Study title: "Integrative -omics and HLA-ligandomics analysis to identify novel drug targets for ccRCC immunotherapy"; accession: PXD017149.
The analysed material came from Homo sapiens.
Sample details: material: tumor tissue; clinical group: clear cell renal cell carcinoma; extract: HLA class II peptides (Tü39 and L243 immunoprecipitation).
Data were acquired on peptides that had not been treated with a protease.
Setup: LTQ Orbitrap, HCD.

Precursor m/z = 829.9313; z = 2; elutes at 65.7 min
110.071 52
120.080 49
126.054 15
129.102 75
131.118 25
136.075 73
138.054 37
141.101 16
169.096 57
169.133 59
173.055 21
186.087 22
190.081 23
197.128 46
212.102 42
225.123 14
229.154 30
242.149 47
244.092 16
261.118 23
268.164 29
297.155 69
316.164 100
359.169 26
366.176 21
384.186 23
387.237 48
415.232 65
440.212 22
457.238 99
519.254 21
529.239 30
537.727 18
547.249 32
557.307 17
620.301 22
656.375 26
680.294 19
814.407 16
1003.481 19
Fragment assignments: Imm-F (120.080); Imm-Y (136.075); y2-NH3 (173.055); y2 (190.081); b2-NH3 (225.123); b2 (242.149); y3-NH3 (244.092); y3 (261.118); VPA internal (268.164); QPA internal (297.155); PAF internal (316.164); PAQS internal (384.186); PAFV internal (415.232); y5-NH3 (440.212); y5 (457.238); PAQSY internal (547.249); b5 (557.307); y6 (620.301); b6 (656.375); y10 (1003.481)
Interpretation: LQPAFVPAQSYPVANG (90%)
Calculated mass: 1657.8464 Da
Precursor error: +1.0 ppm
Bond coverage: 7 of 15
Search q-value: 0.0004
Organism: Homo sapiens
Residues the ladder does not order: L1-Q2, P3-F5, P7-S10, P12-V13, N15-G16